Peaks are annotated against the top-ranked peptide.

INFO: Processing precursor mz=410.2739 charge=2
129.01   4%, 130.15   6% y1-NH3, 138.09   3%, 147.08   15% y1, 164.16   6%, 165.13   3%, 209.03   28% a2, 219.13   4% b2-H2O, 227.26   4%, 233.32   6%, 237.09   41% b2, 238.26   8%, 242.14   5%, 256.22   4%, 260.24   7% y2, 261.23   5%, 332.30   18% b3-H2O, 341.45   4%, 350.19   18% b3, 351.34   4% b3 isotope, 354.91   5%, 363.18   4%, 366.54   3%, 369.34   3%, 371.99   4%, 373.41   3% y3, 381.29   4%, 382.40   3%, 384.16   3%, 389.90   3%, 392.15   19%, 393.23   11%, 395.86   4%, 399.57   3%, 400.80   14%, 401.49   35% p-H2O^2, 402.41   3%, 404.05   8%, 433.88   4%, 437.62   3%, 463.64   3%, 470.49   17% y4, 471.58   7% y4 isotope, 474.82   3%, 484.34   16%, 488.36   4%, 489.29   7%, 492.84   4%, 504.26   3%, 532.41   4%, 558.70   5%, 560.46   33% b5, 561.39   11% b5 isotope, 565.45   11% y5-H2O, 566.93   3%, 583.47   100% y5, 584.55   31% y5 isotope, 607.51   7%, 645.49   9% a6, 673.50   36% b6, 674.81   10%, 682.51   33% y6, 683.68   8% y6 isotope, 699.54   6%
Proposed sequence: HVLPLLK, probability 0.99
Formula: C40H70N10O8; Calculated monoisotopic mass: 818.5378 Da; Precursor mass error: -5.6 ppm; Bonds covered: 6 of 6; Source protein: Exosome RNA helicase MTR4 (MTREX, P42285); Location: 443-449; Protein's organism: Homo sapiens; Measured neutral mass: 818.533 Da; Peptide ends: one end was not made by the enzyme

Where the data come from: This sample is of Homo sapiens origin. Proteolysis was carried out with trypsin. These are CID spectra acquired on LTQ Orbitrap Velos. Fragments were measured at unit resolution, so match them within 0.5 m/z.